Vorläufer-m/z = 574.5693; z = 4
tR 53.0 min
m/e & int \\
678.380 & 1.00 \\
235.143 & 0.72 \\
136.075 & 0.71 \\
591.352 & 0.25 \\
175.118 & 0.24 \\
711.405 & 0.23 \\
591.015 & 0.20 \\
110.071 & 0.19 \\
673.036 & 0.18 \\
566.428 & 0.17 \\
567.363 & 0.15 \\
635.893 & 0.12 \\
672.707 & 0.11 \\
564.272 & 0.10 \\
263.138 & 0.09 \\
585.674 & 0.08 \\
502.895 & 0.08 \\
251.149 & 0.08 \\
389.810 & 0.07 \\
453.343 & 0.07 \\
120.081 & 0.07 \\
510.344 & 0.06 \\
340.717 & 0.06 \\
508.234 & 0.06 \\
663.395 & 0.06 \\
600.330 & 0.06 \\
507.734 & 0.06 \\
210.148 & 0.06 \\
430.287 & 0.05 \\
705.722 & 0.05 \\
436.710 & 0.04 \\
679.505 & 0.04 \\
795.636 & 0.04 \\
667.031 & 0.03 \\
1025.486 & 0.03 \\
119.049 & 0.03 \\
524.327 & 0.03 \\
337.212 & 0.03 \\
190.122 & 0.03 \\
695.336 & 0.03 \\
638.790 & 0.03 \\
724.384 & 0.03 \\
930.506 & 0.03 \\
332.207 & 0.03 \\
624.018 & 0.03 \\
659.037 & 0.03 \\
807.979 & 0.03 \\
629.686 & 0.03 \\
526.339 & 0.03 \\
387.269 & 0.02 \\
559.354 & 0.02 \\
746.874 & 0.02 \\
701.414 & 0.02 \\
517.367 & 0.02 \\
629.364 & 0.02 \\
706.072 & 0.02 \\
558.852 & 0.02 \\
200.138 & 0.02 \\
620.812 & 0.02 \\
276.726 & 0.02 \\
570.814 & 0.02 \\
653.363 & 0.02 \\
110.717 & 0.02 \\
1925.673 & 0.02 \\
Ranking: {"YVFDRVNMHNLLIHLVRR": "firm"}
Modifications: none
Theoretical neutral mass: 2294.2582 Da
Bonds covered: 13 of 17
Precursor neutral mass: 2294.248 Da
Residues whose order the peaks leave open: V6-N7, H14-L15, V16-R17
Fragment ions:
- 110.071: immonium H
- 120.081: immonium F
- 136.075: immonium Y
- 175.118: y1
- 235.143: a2
- 251.149: internal IH
- 263.138: b2
- 332.207: y5-NH3^2+
- 340.717: y5^2+
- 430.287: y3
- 510.344: y8^2+
- 526.339: y4-NH3
- 558.852: y9-NH3^2+
- 559.354: y9-NH3^2+ M+1
- 567.363: y9^2+
- 591.015: y14^3+
- 591.352: y14^3+ M+1
- 629.364: y15^3+
- 635.893: y10^2+
- 638.790: b10^2+
- 663.395: y5-NH3
- 678.380: y16^3+
- 695.336: b11^2+
- 701.414: y11^2+
- 711.405: y17^3+
- 807.979: y13^2+
- 1025.486: b8

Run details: Sample source (organism): Homo sapiens. Enzyme: trypsin. Fragmentation was done with HCD.